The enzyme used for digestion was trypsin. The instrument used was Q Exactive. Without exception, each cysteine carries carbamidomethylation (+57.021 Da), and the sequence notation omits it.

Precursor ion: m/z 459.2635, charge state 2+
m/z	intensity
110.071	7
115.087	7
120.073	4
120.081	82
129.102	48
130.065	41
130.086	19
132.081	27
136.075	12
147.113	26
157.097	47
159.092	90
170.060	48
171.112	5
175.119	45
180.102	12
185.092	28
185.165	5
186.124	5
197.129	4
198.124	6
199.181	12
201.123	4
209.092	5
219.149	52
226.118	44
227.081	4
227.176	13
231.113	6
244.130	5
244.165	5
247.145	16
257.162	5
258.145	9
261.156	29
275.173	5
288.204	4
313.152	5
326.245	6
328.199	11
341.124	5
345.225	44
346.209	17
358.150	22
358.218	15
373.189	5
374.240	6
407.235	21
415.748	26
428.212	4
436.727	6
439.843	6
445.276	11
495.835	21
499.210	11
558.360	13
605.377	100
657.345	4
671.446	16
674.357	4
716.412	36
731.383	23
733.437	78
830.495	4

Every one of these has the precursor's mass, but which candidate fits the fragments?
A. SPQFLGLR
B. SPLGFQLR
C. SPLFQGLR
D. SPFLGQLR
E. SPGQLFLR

Selected: A, SPQFLGLR. Matched b and y ions: 9 for A, 6 for B, 7 for C, 6 for D and 6 for E.

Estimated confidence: secure
Marked peaks: 120.08 [imm. F], 157.10 [a(2)], 171.11 [internal-LG], 175.12 [y(1)], 185.09 [b(2)], 198.12 [internal-PQ-CO], 226.12 [internal-PQ], 288.20 [y(2)], 313.15 [b(3)], 328.20 [y(3)-NH3], 345.23 [y(3)], 373.19 [internal-PQF], 407.24 [y(7)-NH3++], 415.75 [y(7)++], 605.38 [y(5)], 716.41 [y(6)-NH3], 733.44 [y(6)], 830.50 [y(7)]
Probable co-eluting peptide: FVIIVAQK, 2+, precursor 459.29. Ions: 147.11 [y(1)], 247.15 [b(2)], 275.17 [y(2)], 346.21 [y(3)], 445.28 [y(4)], 558.36 [y(5)], 671.45 [y(6)]